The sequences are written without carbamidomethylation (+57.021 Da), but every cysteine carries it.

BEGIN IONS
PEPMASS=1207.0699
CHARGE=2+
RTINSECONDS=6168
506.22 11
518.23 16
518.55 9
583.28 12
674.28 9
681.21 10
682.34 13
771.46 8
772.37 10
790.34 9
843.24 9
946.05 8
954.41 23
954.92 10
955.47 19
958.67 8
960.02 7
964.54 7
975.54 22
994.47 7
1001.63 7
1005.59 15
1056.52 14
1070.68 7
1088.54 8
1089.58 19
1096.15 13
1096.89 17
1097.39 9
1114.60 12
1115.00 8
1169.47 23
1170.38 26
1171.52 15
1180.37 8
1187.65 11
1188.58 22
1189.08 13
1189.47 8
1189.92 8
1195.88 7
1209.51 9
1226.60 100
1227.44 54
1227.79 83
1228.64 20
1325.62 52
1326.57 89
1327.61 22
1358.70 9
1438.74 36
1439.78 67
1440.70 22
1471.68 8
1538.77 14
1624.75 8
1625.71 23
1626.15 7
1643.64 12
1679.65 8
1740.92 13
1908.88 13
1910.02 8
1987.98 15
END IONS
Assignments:
  506.22 b5
  518.23 y6
  674.28 b7
  681.21 y7
  771.46 b8-H2O
  954.41 y9
  954.92 y19(2+)
  975.54 b10
  1070.68 b11-H2O
  1088.54 b11
  1169.47 y11
  1187.65 b12
  1209.51 y12-NH3
  1226.60 y12
  1227.44 y12 M+1
  1325.62 y13
  1358.70 b14
  1438.74 y14
  1624.75 y16
Candidate: SVGFDPADSVIVGNTCLYGATGGR (confidence 90%)
Elemental formula: C103H161N29O36S; Theoretical neutral mass: 2412.1380 Da; Precursor error: -5.3 ppm; Share of listed intensity explained: 36%; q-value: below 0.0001; Species: Prymnesium parvum; Precursor neutral mass: 2412.125 Da; Order taken from the database: S1-D5, P6-A7, S9-V10, C16-L17, G19-R24

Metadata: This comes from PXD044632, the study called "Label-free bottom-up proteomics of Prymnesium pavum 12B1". Sample origin: Prymnesium parvum. Sample details: strain: 12B1; material: lyophilized cell pellet; extract: tryptic peptides (urea/SDS lysate). The proteins had been digested by trypsin. MS/MS on Orbitrap Fusion, fragmentation by CID. Fragments were measured at unit resolution, so match them within 0.5 m/z.